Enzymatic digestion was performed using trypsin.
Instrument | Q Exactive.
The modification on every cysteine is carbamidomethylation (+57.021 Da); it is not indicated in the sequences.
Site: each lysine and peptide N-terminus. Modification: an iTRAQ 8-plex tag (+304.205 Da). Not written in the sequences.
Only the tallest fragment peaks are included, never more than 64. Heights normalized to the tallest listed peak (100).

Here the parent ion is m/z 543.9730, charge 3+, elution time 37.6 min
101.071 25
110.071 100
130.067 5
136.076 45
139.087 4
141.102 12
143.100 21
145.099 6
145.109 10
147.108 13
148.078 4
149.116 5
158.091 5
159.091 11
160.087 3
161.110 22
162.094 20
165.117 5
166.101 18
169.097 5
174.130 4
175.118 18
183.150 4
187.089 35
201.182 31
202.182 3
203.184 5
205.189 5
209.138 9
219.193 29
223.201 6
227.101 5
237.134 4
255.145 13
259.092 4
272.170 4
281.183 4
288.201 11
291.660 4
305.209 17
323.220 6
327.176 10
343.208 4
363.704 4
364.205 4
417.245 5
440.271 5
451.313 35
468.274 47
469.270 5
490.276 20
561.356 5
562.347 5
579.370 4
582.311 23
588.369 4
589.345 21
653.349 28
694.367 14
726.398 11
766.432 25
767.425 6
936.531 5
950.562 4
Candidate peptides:
* YPEPLHVFAPR	0.99
PTMs: only the fixed ones; Monoisotopic mass: 1628.8982 Da; Cleavages seen: 8 of 10; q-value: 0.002; From protein: DNA (cytosine-5)-methyltransferase (DNMT1, A0A7G8KPS1); Protein positions: 1202-1212; Organism: Ctenopharyngodon idella; Observed mass: 1628.897 Da
Labelled peaks: {"y1": 175.118, "y2": 272.170, "y3": 343.208, "y4": 490.276, "y5": 589.345, "y6": 726.398, "y6 2+": 363.704, "y8": 936.531, "b1": 468.274, "b3": 694.367, "y1-NH3": 158.091, "y2-NH3": 255.145, "Imm-H": 110.071, "Imm-Y": 136.076, "whole tag": 305.209}